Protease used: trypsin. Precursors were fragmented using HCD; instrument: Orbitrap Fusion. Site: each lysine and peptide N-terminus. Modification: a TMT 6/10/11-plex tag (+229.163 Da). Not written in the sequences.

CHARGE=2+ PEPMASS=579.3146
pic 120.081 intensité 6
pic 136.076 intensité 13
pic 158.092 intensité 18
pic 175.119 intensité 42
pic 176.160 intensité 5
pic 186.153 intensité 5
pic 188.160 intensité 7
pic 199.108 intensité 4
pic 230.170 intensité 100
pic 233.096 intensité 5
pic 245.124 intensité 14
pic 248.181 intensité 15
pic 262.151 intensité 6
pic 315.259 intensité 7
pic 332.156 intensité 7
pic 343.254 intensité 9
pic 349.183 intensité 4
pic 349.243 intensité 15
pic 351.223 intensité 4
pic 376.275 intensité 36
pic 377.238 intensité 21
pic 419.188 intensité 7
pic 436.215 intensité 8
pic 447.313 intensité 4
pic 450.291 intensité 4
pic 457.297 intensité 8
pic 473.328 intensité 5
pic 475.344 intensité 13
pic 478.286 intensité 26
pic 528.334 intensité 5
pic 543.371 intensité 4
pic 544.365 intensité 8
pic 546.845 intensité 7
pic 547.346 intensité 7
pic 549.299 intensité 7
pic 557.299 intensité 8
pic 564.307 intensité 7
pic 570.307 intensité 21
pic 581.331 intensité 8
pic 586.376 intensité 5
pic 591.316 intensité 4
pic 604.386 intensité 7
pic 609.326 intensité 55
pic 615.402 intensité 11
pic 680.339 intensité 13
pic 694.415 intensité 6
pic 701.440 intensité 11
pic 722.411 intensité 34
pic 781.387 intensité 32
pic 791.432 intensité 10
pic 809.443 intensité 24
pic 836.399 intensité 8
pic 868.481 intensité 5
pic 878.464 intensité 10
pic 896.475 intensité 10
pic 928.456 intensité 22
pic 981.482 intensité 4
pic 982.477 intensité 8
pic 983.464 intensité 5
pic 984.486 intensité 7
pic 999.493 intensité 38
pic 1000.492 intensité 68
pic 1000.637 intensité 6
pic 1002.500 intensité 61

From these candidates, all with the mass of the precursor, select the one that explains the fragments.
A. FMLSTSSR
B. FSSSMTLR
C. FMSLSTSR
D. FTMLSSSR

(D)

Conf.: 0.99
Interpreted peaks: imm. F at 120.081 | y1-NH3 at 158.092 | y1 at 175.119 | intact tag at 230.170 | int(TM) at 233.096 | y2-NH3 at 245.124 | y2 at 262.151 | y3-NH3 at 332.156 | y3 at 349.183 | a1 at 349.243 | b1 at 377.238 | y4-NH3 at 419.188 | y4 at 436.215 | a2 at 450.291 | b2 at 478.286 | y5 at 549.299 | precursor-H2O++ at 570.307 | a3 at 581.331 | b3-H2O at 591.316 | b3 at 609.326 | y6 at 680.339 | a4 at 694.415 | b4 at 722.411 | y7 at 781.387 | b5-H2O at 791.432 | b5 at 809.443 | a6 at 868.481 | b6-H2O at 878.464 | b6 at 896.475